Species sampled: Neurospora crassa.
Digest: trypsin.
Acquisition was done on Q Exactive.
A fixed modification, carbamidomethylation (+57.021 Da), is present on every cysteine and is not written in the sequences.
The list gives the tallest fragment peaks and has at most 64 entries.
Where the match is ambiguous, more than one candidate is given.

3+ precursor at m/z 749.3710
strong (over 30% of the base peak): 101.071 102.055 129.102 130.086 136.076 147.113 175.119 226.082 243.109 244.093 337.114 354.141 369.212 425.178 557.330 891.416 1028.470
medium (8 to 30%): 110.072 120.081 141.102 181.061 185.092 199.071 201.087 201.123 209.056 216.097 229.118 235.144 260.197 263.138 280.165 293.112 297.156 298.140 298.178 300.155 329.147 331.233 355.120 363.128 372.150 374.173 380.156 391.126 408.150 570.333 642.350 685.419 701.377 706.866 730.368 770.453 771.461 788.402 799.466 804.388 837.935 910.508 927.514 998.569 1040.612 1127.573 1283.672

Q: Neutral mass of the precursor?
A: The neutral mass is 2245.091 Da, from (m/z − 1.00728) × 3.

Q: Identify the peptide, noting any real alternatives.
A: {"ENQAEVYENELQNKPEAIK": "almost certain, 99%"}

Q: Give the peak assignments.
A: 226.08 (b2-H2O); 354.14 (b3-H2O); 136.08 (immonium Y); 557.33 (y5); 101.07 (immonium Q); 129.10 (y1-H2O); 147.11 (y1); 244.09 (b2); 243.11 (int NQ); 102.06 (a1); 130.09 (y1-NH3); 425.18 (b4-H2O); 1040.61 (y9); 799.47 (y7); 788.40 (y13++); 293.11 (int YE); 201.09 (int AE); 910.51 (y8-NH3); 355.12 (b3-NH3); 229.12 (int EV); 298.14 (int PEA); 260.20 (y2); 372.15 (b3); 927.51 (y8); 216.10 (a2); 201.12 (int EV-CO); 642.35 (y11++); 331.23 (y3); 685.42 (y6); 837.94 (y14++); 263.14 (int VY); 300.16 (int AEV); 706.87 (y12++); 329.15 (int QAE); 235.14 (int VY-CO); 1283.67 (y11)